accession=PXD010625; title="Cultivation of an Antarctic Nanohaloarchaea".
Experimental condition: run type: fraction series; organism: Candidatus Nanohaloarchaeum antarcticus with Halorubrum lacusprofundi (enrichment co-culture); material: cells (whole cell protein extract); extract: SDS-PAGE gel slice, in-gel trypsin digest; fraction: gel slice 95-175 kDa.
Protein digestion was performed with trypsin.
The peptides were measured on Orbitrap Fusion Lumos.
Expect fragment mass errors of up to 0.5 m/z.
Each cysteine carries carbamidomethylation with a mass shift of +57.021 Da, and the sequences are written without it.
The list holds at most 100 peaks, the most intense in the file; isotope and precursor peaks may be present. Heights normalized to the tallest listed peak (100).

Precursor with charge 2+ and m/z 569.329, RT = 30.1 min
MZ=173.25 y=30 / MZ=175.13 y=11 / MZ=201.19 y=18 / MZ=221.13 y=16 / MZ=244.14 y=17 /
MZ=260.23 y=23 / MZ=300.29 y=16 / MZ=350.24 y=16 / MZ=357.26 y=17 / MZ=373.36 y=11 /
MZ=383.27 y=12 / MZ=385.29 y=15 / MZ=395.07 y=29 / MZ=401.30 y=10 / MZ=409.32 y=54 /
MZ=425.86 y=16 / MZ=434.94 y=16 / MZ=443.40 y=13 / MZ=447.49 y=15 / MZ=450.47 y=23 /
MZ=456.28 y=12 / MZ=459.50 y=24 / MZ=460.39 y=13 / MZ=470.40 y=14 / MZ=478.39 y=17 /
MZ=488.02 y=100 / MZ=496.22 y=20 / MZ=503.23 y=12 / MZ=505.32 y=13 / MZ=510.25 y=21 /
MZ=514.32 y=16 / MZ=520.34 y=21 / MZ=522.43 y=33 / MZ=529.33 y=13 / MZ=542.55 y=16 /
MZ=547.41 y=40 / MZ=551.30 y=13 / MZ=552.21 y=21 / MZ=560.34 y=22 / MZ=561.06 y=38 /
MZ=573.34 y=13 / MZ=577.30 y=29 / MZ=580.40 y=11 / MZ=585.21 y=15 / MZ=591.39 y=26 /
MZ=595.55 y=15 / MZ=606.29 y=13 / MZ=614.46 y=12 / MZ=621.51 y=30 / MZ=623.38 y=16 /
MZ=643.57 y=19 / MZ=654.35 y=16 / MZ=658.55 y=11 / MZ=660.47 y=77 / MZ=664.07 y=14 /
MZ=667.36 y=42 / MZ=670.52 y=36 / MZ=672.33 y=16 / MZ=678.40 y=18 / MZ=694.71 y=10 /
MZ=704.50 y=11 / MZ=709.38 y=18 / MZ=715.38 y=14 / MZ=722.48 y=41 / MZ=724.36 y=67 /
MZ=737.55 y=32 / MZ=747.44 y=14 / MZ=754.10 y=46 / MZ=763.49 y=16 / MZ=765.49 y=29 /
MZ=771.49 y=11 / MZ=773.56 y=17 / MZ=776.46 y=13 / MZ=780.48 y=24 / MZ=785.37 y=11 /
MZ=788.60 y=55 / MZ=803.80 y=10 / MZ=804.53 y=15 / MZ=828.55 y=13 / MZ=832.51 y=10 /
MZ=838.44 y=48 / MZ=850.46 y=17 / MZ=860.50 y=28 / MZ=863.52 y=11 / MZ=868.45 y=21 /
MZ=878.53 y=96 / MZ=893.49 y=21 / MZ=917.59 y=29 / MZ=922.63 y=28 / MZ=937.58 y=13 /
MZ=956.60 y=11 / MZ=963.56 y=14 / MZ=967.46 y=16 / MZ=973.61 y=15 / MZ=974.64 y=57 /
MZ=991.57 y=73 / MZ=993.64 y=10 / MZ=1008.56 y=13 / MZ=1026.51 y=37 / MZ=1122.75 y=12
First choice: YGEKLSSLLK
Posterior probability: 99%
Could also be: none
PTMs: none; Molecular formula: C52H88N12O16; Calculated mass: 1136.6441 Da; Backbone bonds with an ion: 9 of 9; Neutral mass: 1136.643 Da; Order not fixed by the main ion series: none
Peaks accounted for:
- b2, 221.13
- y2, 260.23
- b3, 350.24
- y3, 373.36
- y8 2+, 459.50
- y4, 460.39
- b4, 478.39
- y9 2+, 488.02
- y5, 547.41
- p-H2O 2+, 560.34
- b5-H2O, 573.34
- b5, 591.39
- y6, 660.47
- b6, 678.40
- b7-H2O, 747.44
- b7, 765.49
- y7, 788.60
- b8-H2O, 860.50
- b8, 878.53
- y8, 917.59
- y9-H2O, 956.60
- b9-H2O, 973.61
- y9, 974.64
- b9, 991.57